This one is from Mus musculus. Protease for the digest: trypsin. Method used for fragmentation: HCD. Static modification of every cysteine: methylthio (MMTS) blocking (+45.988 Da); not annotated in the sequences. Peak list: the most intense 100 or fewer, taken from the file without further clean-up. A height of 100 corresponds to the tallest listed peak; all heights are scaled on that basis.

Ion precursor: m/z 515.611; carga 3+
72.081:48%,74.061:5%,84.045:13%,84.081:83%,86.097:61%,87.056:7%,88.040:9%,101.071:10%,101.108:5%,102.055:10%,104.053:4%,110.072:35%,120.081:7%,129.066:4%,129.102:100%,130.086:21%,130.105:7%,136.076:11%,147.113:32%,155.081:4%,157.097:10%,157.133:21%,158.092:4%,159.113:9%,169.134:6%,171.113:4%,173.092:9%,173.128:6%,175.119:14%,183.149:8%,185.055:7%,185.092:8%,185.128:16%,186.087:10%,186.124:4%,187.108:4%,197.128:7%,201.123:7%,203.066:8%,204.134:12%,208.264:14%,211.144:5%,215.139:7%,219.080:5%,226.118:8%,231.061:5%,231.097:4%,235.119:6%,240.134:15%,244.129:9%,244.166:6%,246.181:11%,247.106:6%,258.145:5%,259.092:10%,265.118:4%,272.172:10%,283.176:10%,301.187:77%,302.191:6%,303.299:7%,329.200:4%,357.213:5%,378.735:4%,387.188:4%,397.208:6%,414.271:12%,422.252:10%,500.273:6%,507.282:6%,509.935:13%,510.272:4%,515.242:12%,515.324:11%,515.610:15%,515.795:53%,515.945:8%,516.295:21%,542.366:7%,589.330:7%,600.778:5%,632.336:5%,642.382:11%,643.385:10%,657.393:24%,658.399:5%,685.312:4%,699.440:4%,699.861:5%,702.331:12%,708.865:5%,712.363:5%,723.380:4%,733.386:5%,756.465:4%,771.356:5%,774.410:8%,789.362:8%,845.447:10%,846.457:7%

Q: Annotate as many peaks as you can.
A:
72.081 → V immonium
74.061 → y1(2+)
84.045 → E-18 immonium
84.081 → K-17 immonium
86.097 → L/I immonium
88.040 → D immonium
101.108 → a1
102.055 → E immonium
129.102 → y1-18
130.086 → y1-17
130.105 → y1-18+i
147.113 → y1
185.092 → b3-18(2+)
186.124 → y2-18
187.108 → y2-17
204.134 → y2
240.134 → b2-18
258.145 → b2
283.176 → y3-18
301.187 → y3
302.191 → y3+i
329.200 → y6(2+)
357.213 → int(DKL)
378.735 → y7(2+)
387.188 → b3
414.271 → y4
422.252 → y8(2+)
500.273 → b4
509.935 → precursor-17(3+)
510.272 → precursor-17(3+)+i
515.610 → precursor(3+)
515.945 → precursor(3+)+i
542.366 → y5
657.393 → y6
658.399 → y6+i
699.861 → b13(2+)
702.331 → b6
708.865 → y13(2+)
756.465 → y7
771.356 → b7-18
789.362 → b7

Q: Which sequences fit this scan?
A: {"KEELSDSVDKLPGK": "99%"}

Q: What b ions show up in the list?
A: b2, b3, b4, b6, b7 and b13.

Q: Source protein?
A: Transcriptional regulator ATRX (Atrx, Q61687), residues 1037 to 1050.

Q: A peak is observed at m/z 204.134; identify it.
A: The ion y2 accounts for m/z 204.134: the last 2 residues (GK), charge 1+.

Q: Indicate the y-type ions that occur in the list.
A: y1, y2, y3, y4, y5, y6, y7, y8 and y13.